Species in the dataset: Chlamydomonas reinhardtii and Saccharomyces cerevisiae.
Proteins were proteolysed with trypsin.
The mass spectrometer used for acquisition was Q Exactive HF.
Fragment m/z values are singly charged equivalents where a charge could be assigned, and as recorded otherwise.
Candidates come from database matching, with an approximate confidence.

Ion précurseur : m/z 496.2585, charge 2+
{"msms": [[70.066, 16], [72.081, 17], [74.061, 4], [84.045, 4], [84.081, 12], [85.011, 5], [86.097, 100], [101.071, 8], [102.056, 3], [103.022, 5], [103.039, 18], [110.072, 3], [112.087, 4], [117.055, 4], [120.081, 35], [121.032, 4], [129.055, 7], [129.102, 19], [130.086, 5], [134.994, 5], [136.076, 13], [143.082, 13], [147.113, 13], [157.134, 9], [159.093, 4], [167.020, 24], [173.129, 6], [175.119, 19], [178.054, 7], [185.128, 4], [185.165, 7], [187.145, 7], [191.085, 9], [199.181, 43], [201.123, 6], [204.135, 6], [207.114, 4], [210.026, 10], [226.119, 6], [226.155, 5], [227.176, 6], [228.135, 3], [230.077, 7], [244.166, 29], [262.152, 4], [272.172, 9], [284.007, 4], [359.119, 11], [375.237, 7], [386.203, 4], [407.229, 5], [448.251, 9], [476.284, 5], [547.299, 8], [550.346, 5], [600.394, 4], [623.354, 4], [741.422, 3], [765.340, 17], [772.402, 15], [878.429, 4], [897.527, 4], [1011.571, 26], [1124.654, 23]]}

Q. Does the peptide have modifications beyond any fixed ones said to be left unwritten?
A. No.

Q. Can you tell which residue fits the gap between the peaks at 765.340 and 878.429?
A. The step is 113.089; leucine or isoleucine (L/I) has residue mass 113.084 and matches it.

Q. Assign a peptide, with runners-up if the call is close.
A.
- IINDEYPK, 99%

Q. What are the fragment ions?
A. 86.097 (imm. L/I), 199.181 (a2), 244.166 (y2), 129.102 (y1-H2O), 765.340 (y6), 70.066 (imm. P), 136.076 (imm. Y), 147.113 (y1), 84.081 (imm. K-NH3), 359.119 (internal NDE), 227.176 (b2), 130.086 (y1-NH3), 226.155 (y2-H2O), 407.229 (y3), 84.045 (imm. E-H2O), 878.429 (y7), 102.056 (imm. E)

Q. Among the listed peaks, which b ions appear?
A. b2.

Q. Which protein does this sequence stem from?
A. Protein GIR2 (GIR2, Q03768, Saccharomyces cerevisiae), residues 24 to 31.